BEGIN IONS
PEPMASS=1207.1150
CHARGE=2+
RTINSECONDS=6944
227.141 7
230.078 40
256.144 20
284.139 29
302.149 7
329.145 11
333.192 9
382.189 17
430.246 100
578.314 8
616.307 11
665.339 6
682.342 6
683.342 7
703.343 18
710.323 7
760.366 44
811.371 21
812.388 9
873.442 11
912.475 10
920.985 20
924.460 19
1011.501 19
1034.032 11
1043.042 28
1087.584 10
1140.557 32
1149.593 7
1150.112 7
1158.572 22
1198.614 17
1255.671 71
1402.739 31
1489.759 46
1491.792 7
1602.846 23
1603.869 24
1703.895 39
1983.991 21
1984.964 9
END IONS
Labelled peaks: 333.19 y2, 430.25 y3, 616.31 y5, 703.34 y6, 760.37 y7, 873.44 y8, 1087.58 y10, 1255.67 y12, 1402.74 y13, 1489.76 y14, 1602.85 y15, 1703.90 y16, 920.99 y17(2+), 1043.04 y19(2+), 1149.59 y21(2+), 230.08 b2, 329.15 b3, 710.32 b6, 811.37 b7, 924.46 b8, 1011.50 b9, 1158.57 b10, 1983.99 b19, 912.48 y17-17(2+), 1034.03 y19-18(2+), 1140.56 b10-18, 1198.61 precursor-17(2+), 256.14 int(PW-28), 284.14 int(PW), 382.19 int(PFH)
Best hit: DNVPFHTLSFPATIIGSGEPWK (99%)
Modified residues: none; Theoretical neutral mass: 2412.2114 Da; Precursor mass error: +1.7 ppm; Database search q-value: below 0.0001; Protein match: Methionine--tRNA ligase (metG, A1B3P3); Protein positions: 308-329; Precursor neutral mass: 2412.215 Da; Order not fixed by the main ion series: P4-F5, P11-A12, T13-I14, G18-E19, W21-K22

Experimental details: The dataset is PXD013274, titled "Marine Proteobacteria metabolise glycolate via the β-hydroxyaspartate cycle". The material is from Paracoccus denitrificans PD1222. Sample conditions: strain: PD1222; material: cells; time: mid-exponential phase; extract: SDS lysate, tryptic peptides (SP3). The enzyme used for digestion was trypsin. The spectra were recorded on Q Exactive.